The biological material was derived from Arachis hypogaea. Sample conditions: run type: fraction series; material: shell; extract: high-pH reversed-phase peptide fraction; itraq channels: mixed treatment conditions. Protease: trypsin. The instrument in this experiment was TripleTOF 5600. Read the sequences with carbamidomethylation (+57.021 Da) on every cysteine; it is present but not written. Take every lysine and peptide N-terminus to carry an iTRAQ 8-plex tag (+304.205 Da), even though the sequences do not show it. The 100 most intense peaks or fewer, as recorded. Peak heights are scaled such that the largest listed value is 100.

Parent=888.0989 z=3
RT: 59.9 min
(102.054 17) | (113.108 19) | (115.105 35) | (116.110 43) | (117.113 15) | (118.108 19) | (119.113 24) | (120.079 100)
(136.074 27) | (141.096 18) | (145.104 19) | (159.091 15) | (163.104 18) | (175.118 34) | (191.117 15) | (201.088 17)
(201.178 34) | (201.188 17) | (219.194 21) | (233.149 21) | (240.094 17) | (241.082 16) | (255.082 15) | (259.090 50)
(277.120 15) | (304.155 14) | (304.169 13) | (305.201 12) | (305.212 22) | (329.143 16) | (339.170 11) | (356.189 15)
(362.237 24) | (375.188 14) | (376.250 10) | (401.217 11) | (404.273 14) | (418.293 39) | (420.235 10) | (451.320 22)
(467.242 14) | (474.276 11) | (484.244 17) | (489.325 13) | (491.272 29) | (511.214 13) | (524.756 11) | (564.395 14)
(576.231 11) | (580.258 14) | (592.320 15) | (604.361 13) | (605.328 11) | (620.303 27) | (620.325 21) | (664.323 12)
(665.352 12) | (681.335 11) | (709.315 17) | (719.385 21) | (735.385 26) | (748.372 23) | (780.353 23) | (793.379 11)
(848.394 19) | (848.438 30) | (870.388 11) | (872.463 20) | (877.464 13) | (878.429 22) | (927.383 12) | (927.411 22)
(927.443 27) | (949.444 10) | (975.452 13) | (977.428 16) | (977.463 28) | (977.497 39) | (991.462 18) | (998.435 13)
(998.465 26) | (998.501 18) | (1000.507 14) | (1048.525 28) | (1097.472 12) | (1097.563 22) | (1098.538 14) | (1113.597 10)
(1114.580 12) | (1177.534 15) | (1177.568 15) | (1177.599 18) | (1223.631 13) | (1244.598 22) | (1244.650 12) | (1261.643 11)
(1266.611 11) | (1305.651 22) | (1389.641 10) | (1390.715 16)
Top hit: LADDEEAEQLFVAFAEFEER
P(correct): 99%
Elemental formula: C112[13C]7H176N27[15N]O41 | Calculated mass: 2661.2753 Da | Precursor mass error: -0.2 ppm | Cleavages seen: 14 of 19 | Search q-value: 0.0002 | Measured neutral mass: 2661.275 Da
Peak assignments:
immonium E: 102.054
reporter ion: 113.108
reporter ion: 115.105
reporter ion: 116.110
reporter ion: 117.113
reporter ion: 118.108
reporter ion: 119.113
y(1): 175.118
tag ion: 305.212
b(1): 418.293
b(2): 489.325
b(3): 604.361
y(5): 709.315
b(4): 719.385
y(6): 780.353
b(5): 848.438
y(7): 927.411
b(6): 977.463
y(8): 998.465
b(7): 1048.525
b(8): 1177.568
y(10): 1244.598